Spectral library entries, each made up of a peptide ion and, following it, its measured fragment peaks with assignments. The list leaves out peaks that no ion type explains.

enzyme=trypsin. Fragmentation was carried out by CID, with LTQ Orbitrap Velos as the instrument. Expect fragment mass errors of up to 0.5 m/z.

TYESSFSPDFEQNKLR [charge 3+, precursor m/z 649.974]
237.0 81 a2
265.0 47 b2
394.2 23 b3
573.9 38 y9 2+
616.6 25 y15 3+
617.5 83 y10 2+
691.0 160 y11 2+
734.5 112 y12 2+
778.0 378 y13 2+
833.6 146 y14-H2O 2+
842.6 999 y14 2+
924.2 26 y15 2+
Posterior probability: 99%

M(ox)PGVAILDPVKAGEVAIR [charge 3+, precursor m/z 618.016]
245.0 43 b2
401.2 74 b4
422.4 107 y8 2+
458.3 56 y4
472.2 42 b5
520.5 999 y10 2+
578.0 141 y11 2+
585.5 55 b6
634.6 161 y12 2+
644.4 107 y6
691.2 315 y13 2+
698.1 40 b14 2+
715.4 145 y7
716.5 71 y7 isotope
726.7 724 y14 2+
776.2 142 y15 2+
795.4 180 b8-H2O or y16-H2O 2+
804.7 559 y16 2+
813.4 213 b8
814.5 81 b8 isotope
843.6 43 y8
853.3 165 y17 2+
1009.5 43 b10
Posterior probability: 99%

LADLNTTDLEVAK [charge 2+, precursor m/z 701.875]
218.1 35 y2
300.1 232 b3
317.2 69 y3
385.2 172 a4
413.2 137 b4
414.3 43 b4 isotope
446.3 103 y4
510.3 65 b5-NH3
527.2 161 b5
528.2 46 b5 isotope
559.4 104 y5
560.5 30 y5 isotope
610.1 157 y11 2+
628.2 127 b6
674.4 183 y6
693.0 999 precursor-H2O 2+
712.5 32 b7-NH3
775.4 460 y7
776.4 105 y7 isotope
826.4 33 b8-H2O
827.5 39 b8-NH3
844.4 45 b8
858.5 39 y8-H2O
876.5 539 y8
877.5 173 y8 isotope
939.6 35 b9-H2O
940.5 57 b9-NH3
957.6 43 b9
972.6 174 y9-H2O
973.5 185 y9-NH3
974.5 36 y9-NH3 isotope
990.5 827 y9
991.5 313 y9 isotope
1069.6 42 b10-NH3
1103.6 135 y10
1104.6 74 y10 isotope
1167.7 36 b11-H2O
1168.6 54 b11-NH3
1185.6 103 b11
1186.7 38 b11 isotope
1218.6 259 y11
1219.7 138 y11 isotope
Posterior probability: 99%

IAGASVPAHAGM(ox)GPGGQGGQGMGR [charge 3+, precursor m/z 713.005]
313.2 36 b4
481.3 59 b6-H2O
499.4 66 b6
652.0 191 y22 3+
662.4 59 y7
738.6 23 b17 2+
820.2 952 y18 2+
859.5 22 b20 2+
869.7 150 y19 2+
913.2 618 y20 2+
977.3 999 y22 2+
1012.8 153 y23 2+
Posterior probability: 99%

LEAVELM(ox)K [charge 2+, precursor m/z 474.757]
215.1 157 a2
243.1 289 b2
314.2 72 b3
385.3 37 a4
407.3 27 y3
413.3 40 b4
536.3 123 y4
635.4 146 y5
636.4 18 y5 isotope
706.4 999 y6
707.4 104 y6 isotope
802.5 26 b7
835.5 60 y7
Posterior probability: 99%

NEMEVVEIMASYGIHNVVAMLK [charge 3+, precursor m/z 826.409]
375.2 27 b3
487.2 20 b4-NH3
504.3 31 b4
586.2 21 b5-NH3
603.2 49 b5
604.4 15 b5 isotope
622.8 22 y11 2+
666.4 24 y12 2+
702.1 131 y13 2+ or y19 3+
767.5 101 y14 2+
815.0 146 y15-H2O 2+
888.7 285 y16 2+
911.6 21 y8
938.2 501 y17 2+
944.6 24 b8
987.8 396 y18 2+
1052.3 524 y19 2+
1117.8 999 y20 2+
Posterior probability: 99%